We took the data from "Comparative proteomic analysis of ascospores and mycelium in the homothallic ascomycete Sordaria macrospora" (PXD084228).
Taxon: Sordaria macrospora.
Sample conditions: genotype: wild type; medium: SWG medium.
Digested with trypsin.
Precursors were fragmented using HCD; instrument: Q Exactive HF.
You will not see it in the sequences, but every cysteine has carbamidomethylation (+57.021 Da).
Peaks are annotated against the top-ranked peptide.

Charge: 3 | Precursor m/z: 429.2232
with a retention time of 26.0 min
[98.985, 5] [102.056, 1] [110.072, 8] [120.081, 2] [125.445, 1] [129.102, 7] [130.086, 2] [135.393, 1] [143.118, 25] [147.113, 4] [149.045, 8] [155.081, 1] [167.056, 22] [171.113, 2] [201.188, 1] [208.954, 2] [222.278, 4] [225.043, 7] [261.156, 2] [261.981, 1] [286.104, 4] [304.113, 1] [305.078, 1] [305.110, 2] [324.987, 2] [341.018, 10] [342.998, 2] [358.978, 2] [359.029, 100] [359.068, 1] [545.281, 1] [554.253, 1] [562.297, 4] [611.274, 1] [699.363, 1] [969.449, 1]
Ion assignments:
mz,ion
143.12,a2
110.07,imm H
129.10,y1-H2O
562.30,y5
286.10,internal SSE-H2O
147.11,y1
171.11,b2
120.08,imm F
130.09,y1-NH3
261.16,y2
102.06,imm E
699.36,y6
304.11,internal SSE
545.28,y5-NH3
Putative peptide: GLSSELHGPFNK
P(correct): 90%
Modified residues: none; Formula: C57H88N16O18; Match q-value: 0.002; Protein: Transcription elongation factor Spt6 (SMACR_06525, A0A8S8ZCZ9)